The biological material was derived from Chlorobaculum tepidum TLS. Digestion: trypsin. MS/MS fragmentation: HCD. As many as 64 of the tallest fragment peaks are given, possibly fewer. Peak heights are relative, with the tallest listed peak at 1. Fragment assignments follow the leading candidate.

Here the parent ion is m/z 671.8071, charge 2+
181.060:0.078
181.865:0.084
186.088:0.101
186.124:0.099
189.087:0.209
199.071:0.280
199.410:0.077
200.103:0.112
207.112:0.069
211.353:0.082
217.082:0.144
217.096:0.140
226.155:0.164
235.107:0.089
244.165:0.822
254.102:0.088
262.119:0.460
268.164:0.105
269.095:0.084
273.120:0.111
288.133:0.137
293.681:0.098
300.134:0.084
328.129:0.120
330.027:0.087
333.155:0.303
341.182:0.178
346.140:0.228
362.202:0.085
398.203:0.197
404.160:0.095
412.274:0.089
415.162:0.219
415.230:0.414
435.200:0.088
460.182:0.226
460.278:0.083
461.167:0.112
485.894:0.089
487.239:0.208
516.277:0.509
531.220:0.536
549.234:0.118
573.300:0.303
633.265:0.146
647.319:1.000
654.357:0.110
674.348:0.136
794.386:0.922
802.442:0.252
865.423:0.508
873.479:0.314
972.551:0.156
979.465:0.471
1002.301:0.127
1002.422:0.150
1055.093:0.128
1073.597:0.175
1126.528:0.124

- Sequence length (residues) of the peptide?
  Peptide length = 12 residues.

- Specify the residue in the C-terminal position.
  Lysine, K.

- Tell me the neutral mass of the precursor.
  The expression (m/z − 1.00728) × 2 evaluates to 1341.600 Da.

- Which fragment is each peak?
  m/z 244.165: y2
m/z 415.230: y4
m/z 516.277: y5
m/z 647.319: y6
m/z 794.386: y7
m/z 865.423: y8
m/z 979.465: y9
m/z 1126.528: y10
m/z 217.082: b2
m/z 549.234: b5
m/z 226.155: y2-H2O
m/z 341.182: y3-NH3
m/z 398.203: y4-NH3
m/z 199.071: b2-H2O
m/z 346.140: b3-H2O
m/z 460.182: b4-H2O
m/z 461.167: b4-NH3
m/z 531.220: b5-H2O
m/z 189.087: a2
m/z 186.088: NA internal
m/z 207.112: SF-CO internal
m/z 217.096: SF-H2O internal
m/z 235.107: SF internal
m/z 262.119: FN internal
m/z 273.120: TGN internal
m/z 333.155: FNA internal
m/z 404.160: MTGN internal

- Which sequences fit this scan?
  - ESFNAFMTGNPK [99%]
Likely interfering peptide: AAGATVAGVASVVDR (2+, m/z 672.37): b3 200.103, y8 802.442, y9 873.479, y10 972.551, y11 1073.597